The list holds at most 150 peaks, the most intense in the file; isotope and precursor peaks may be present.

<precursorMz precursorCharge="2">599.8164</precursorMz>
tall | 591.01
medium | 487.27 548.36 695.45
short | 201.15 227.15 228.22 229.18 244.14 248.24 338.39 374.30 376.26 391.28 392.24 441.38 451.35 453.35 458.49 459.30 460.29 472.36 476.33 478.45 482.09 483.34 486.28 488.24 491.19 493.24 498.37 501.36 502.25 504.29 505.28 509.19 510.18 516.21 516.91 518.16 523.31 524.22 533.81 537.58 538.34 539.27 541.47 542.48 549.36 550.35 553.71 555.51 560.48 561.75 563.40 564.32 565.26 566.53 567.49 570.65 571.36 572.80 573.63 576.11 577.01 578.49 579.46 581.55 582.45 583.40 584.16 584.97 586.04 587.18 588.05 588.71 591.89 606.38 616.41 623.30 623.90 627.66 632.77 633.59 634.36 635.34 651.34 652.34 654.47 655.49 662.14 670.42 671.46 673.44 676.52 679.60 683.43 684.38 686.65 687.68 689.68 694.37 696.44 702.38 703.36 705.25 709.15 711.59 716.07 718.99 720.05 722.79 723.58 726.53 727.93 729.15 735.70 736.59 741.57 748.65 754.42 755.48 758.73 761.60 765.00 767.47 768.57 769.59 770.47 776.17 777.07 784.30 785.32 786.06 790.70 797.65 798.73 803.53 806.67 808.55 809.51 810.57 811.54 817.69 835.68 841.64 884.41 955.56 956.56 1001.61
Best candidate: QDFIFPIYR
Confidence: fairly high
PTMs: none; Monoisotopic mass: 1197.6182 Da; Explained intensity: 62%; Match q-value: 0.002; Protein: Allene oxide synthase-lipoxygenase protein (CGI_10011553, K1PVF1); Protein positions: 100-108; Observed mass: 1197.618 Da; Residues the ladder does not order: Q1-D2, P6-R9
Interpreted peaks: 591.01: p-H2O++ | 548.36: y4+ | 695.45: y5+ | 487.27: b4-NH3+ | 696.44: y5+ M+1 | 634.36: b5-NH3+ | 549.36: y4+ M+1 | 504.29: b4+ | 808.55: y6+ | 955.56: y7+ | 391.28: b3+ | 651.34: b5+ | 956.56: y7+ M+1 | 809.51: y6+ M+1 | 488.24: b4-NH3+ M+1 | 635.34: b5-NH3+ M+1 | 652.34: b5+ M+1 | 505.28: b4+ M+1 | 392.24: b3+ M+1

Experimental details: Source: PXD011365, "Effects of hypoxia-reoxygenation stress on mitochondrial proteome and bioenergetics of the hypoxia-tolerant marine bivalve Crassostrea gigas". The sample was taken from Magallana gigas. Digested with trypsin. Low-resolution MS/MS; allow 0.5 m/z on fragment masses.